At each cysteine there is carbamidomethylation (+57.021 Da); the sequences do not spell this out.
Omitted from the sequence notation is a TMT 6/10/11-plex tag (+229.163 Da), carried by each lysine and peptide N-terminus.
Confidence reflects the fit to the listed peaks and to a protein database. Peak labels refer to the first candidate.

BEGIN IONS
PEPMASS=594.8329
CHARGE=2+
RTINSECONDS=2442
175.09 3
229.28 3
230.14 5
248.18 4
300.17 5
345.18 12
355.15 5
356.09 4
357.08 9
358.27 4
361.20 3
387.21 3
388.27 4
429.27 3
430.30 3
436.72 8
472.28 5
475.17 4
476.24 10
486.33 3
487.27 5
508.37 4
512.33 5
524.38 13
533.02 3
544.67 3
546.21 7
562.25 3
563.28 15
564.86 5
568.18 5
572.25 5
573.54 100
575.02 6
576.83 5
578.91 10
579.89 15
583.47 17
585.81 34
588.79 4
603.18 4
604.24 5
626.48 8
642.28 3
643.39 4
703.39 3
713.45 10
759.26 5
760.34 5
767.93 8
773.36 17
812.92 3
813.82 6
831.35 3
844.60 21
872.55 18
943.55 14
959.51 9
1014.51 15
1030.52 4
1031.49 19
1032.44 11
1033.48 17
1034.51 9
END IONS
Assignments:
y(1) 175.09
y(6) 626.48
y(7) 713.45
y(8) 844.60
b(1) 345.18
b(2) 476.24
b(3) 563.28
b(5) 773.36
b(6) 872.55
b(7) 943.55
b(8) 1014.51
y(3)-NH3 300.17
y(5)-NH3 512.33
b(4)-H2O 642.28
parent-H2O++ 585.81
Top hit: DMSPLVAAR
Probability correct: 99%
Theoretical neutral mass: 1187.6535 Da | Mass error: -1.9 ppm | Cleavages seen: 7 of 8 | Source protein: DNA (cytosine-5)-methyltransferase 1 (Dnmt1, P13864) | Stretches of unproven order: P4-L5

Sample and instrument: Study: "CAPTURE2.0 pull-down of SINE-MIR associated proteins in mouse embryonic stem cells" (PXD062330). Source organism: Mus musculus. Sample details: strain: embryonic stem cells; material: cells; extract: CAPTURE2.0 biotin pull-down (biotinylated dCas9 with MIR-targeting sgRNAs). enzyme=trypsin. Peptides were fragmented with CID and the spectra were recorded on Orbitrap Eclipse. Expect fragment mass errors of up to 0.5 m/z.